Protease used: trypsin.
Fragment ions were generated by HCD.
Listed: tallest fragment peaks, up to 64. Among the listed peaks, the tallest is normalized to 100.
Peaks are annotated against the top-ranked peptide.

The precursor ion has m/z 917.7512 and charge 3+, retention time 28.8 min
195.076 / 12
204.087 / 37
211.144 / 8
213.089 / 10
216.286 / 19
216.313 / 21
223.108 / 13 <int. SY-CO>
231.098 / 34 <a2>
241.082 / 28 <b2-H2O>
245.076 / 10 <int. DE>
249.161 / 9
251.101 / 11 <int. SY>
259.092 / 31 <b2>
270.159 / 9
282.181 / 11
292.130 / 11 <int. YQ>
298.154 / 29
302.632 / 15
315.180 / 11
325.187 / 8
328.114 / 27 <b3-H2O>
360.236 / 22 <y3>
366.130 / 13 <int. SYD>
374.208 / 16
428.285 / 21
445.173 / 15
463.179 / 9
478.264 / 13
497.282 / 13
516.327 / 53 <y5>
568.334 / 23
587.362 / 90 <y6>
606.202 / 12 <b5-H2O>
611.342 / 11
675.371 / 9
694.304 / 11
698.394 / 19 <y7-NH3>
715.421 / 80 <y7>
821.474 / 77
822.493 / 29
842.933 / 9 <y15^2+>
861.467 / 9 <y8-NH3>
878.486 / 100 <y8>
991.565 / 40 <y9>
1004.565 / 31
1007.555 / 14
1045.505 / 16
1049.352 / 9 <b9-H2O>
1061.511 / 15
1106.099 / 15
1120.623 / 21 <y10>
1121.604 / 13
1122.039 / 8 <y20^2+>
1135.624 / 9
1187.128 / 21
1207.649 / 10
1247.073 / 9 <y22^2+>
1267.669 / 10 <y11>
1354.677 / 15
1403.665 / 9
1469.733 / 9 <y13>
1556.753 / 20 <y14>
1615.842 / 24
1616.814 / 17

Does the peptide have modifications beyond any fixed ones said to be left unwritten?
Nope.

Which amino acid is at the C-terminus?
R = arginine.

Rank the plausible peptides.
EESYDEDQAKSDSFELYQAGVGKR [very strong]

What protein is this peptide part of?
Annexin (EmuJ_000243700, A0A087W1L5), residues 143 to 166.